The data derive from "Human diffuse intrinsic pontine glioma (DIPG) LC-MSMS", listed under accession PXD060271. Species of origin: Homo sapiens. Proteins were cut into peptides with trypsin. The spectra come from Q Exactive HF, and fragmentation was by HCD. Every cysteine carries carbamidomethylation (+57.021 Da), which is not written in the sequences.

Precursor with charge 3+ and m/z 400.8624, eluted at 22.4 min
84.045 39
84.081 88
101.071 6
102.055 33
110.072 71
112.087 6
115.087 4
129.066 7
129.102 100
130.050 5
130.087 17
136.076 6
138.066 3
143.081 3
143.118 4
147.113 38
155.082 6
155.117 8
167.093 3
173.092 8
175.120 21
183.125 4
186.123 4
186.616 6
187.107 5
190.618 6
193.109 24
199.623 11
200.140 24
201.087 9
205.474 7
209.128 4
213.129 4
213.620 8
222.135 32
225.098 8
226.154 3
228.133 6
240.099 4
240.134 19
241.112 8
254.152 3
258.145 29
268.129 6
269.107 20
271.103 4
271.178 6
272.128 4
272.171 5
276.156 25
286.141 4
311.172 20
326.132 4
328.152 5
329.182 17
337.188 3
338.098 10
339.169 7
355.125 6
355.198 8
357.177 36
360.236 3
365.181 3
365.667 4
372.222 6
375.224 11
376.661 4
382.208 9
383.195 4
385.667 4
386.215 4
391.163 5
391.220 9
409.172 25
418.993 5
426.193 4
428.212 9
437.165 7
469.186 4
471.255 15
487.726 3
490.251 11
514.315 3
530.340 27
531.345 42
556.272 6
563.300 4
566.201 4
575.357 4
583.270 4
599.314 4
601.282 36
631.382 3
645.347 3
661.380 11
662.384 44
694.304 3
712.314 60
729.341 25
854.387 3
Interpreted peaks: 129.102 (y(1)-H2O), 84.081 (imm(K-NH3)), 712.314 (y(6)-H2O), 84.045 (imm(E-H2O)), 147.113 (y(1)), 601.282 (y(5)), 102.055 (imm(E)), 258.145 (y(2)-H2O), 276.156 (y(2)), 200.140 (b(2)), 311.172 (b(3)-H2O), 329.182 (b(3)), 130.087 (y(1)-NH3), 471.255 (b(5)), 375.224 (y(3)), 490.251 (y(4)), 382.208 (b(4)-H2O), 556.272 (y(10)-H2O^2+), 326.132 (Q(-17.03)DV internal), 365.667 (y(6)^2+), 383.195 (b(4)-NH3), 583.270 (b(6)-NH3), 854.387 (y(8)-H2O), 694.304 (b(7)-NH3)
ID: AKEAAEQ(-17.03)DVEK (favoured, 75%) or something else (outside chance, 25%)